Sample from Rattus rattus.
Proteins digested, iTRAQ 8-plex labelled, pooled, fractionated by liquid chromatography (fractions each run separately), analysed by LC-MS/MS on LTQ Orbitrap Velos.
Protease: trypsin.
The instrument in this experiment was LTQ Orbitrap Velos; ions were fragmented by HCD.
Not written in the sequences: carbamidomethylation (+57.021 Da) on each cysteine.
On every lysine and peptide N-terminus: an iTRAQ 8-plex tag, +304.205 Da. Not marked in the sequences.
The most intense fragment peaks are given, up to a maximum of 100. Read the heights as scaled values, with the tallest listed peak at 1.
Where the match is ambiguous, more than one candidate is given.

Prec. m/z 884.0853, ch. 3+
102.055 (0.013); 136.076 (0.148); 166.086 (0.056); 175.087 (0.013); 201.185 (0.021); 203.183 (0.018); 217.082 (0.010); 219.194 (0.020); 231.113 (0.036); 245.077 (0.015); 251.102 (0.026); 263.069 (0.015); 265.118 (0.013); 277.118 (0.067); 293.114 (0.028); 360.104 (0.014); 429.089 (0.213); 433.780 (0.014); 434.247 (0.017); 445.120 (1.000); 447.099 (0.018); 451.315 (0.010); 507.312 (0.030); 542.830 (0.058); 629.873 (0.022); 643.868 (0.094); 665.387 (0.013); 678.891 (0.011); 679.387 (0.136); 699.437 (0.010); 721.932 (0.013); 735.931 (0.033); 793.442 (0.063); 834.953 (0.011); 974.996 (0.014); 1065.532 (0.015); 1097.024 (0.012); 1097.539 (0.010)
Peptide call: EKFAW[Oxidation]AIDM[Oxidation]TDEDYEF
Match probability: 90%
Mods: oxidation on W5 and oxidation on M9
Formula: C106[13C]14H172N24[15N]2O39S
Matched intensity: 33%
Bond coverage: 11 of 15
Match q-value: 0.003
Neutral mass: 2649.234 Da
Residues the ladder does not order: M9-D11, E12-D13, Y14-E15
Interpreted peaks: imm. E 102.055, imm. Y 136.076, y1 166.086, y2-H2O 277.118, int DED 360.104, b2^2 433.780, b1 434.247, b3^2 507.312, b4^2 542.830, b5^2 643.868, b6^2 679.387, b7^2 735.931, b8^2 793.442, b11^2 974.996, b13^2 1097.024, b13^2+i 1097.539